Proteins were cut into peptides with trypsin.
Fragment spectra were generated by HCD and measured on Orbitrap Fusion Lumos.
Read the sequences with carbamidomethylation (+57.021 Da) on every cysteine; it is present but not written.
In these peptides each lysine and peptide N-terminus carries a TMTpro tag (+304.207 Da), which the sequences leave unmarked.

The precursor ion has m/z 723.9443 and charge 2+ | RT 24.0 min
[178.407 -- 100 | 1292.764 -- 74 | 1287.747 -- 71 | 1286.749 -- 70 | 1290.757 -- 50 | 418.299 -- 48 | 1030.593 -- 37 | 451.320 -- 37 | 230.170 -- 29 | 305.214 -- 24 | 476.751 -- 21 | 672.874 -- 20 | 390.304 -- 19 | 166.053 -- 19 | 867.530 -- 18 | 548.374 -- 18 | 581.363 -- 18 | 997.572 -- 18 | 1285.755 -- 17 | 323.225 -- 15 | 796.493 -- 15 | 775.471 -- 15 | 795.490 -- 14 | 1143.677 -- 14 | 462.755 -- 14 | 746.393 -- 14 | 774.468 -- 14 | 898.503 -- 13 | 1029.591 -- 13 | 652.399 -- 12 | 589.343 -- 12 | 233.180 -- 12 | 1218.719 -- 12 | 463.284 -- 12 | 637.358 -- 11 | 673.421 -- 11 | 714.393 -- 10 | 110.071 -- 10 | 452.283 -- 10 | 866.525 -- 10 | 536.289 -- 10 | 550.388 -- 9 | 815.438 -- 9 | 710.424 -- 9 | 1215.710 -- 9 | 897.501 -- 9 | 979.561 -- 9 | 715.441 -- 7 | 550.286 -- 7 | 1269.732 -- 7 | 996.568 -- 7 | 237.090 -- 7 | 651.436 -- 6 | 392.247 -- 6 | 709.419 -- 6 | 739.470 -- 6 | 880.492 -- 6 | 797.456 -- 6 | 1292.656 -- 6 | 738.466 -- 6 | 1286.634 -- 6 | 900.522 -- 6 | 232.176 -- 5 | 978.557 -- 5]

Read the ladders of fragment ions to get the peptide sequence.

The neutral mass of the precursor (m/z 723.9443, 2+) is 1445.874 Da.

Stepping through the y ions from the C-terminus, beginning from water plus a proton (19.018):
y1 451.320: +432.302 = K(+304.21)
y2 550.388: +99.068 = V
y3 651.436: +101.048 = T
y4 738.466: +87.030 = S
y5 795.490: +57.024 = G
y6 866.525: +71.035 = A
y7 1029.591: +163.066 = Y
From the final y ion to the whole peptide (MH+): 417.29 = L/I with the terminal +304.21

In the b series, reading runs from the N-terminus and begins at a proton (1.007):
b1 418.299: +417.292 = L/I with the terminal +304.21
b2 581.363: +163.064 = Y
b3 652.399: +71.036 = A
b4 709.419: +57.020 = G
b6 897.501: +188.082 = a mass that would fit S + T
b7 996.568: +99.067 = V
Gap from the last b ion to MH+ - H2O: 432.30 = K(+304.21)

Answer: the peptide is LYAGSTVK, with calculated mass 1445.874 Da. Note that the steps do not separate L from I.

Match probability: 99%
Matched peaks: 305.214 (cleaved tag); 390.304 (a1); 418.299 (b1); 451.320 (y1); 550.388 (y2); 581.363 (b2); 651.436 (y3); 652.399 (b3); 709.419 (b4); 738.466 (y4); 795.490 (y5); 866.525 (y6); 897.501 (b6); 978.557 (b7-H2O); 996.568 (b7); 1029.591 (y7)